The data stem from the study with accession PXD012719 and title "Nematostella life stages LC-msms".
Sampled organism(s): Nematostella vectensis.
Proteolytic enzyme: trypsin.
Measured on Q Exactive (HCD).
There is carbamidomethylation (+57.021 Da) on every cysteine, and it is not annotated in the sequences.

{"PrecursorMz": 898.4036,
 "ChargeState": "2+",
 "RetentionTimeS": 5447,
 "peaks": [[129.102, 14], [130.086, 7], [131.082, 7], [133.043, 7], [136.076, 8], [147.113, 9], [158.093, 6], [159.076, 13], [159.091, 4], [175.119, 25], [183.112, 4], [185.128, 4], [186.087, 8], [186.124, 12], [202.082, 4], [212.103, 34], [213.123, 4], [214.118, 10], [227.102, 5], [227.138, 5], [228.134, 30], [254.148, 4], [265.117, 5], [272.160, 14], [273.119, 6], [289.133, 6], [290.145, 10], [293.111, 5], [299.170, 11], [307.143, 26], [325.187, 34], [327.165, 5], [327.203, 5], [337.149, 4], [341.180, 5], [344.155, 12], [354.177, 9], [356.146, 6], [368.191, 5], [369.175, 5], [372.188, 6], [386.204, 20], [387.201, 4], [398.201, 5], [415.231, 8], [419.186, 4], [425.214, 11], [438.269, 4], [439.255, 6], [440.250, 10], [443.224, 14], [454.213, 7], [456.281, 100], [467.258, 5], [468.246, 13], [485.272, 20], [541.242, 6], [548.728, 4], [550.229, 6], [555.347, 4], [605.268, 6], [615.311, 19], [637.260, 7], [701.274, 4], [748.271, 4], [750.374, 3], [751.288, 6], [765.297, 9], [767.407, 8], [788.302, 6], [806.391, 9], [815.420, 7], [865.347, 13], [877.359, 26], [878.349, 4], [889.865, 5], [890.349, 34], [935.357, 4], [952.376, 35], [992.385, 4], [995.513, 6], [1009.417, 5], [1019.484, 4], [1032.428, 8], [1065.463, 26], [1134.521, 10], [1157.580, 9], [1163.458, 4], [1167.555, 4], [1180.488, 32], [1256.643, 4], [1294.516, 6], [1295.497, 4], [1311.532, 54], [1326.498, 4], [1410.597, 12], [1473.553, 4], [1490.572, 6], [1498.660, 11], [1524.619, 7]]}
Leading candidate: SALNVMDLSNNSMEDR, 99%
Calculated mass: 1794.7876 Da | Backbone bonds with an ion: 13 of 15 | From protein: Uncharacterized protein (NEMVEDRAFT_v1g81245, A7RHG5) | Protein positions: 115-130 | Neutral mass: 1794.793 Da
Labelled peaks: [(131.082, "a2"), (158.093, "y1-NH3"), (159.076, "b2"), (175.119, "y1"), (254.148, "b3-H2O"), (272.160, "b3"), (273.119, "y2-NH3"), (290.145, "y2"), (299.170, "internal ALN"), (327.203, "internal LNV"), (368.191, "b4-H2O"), (369.175, "b4-NH3"), (386.204, "b4"), (419.186, "y3"), (467.258, "b5-H2O"), (468.246, "b5-NH3"), (485.272, "b5"), (550.229, "y4"), (637.260, "y5"), (865.347, "y7"), (935.357, "y8-NH3"), (952.376, "y8"), (1065.463, "y9"), (1163.458, "y10-NH3"), (1180.488, "y10"), (1294.516, "y11-NH3"), (1311.532, "y11"), (1410.597, "y12")]